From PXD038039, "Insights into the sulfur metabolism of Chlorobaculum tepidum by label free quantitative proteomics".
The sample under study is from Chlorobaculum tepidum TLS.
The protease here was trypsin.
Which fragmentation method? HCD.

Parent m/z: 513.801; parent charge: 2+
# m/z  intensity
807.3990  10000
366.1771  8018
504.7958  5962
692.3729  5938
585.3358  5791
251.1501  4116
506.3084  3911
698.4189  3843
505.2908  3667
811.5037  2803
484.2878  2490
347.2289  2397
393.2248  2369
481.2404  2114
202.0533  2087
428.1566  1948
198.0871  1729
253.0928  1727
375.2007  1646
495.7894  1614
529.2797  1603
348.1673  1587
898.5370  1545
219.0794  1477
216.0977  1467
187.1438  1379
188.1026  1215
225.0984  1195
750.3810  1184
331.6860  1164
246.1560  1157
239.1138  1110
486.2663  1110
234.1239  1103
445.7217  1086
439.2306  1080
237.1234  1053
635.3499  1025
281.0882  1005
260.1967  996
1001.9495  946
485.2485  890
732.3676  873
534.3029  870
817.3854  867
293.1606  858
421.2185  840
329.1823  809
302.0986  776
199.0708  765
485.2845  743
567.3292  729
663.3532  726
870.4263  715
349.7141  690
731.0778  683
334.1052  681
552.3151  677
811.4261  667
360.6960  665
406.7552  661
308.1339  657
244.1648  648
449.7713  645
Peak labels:
  504.80 p-H2O++
  585.34 y5
  698.42 y6
  505.29 p-NH3++
  811.50 y7
  484.29 y4
  347.23 y3
  198.09 b2-H2O
  375.20 b7-H2O++
  898.54 y8
  216.10 b2
  188.10 a2
  750.38 b7-NH3
  331.69 b6-H2O++
  439.23 int(LTHS)
  260.20 y2
  329.18 b3
  199.07 b2-NH3
  567.33 y5-H2O
  349.71 y6++
  449.77 y8++
Peptide: QSLLTHSIK [near certain, 99%]
Modified residues: none | Monoisotopic mass: 1025.5869 Da | Share of listed intensity explained: 36% | From protein: Small ribosomal subunit protein bS18 (rpsR, Q8KAM3) | Location: 50-58 | Observed mass: 1025.587 Da | Specificity: one end was not made by the enzyme | Order taken from the database: I8-K9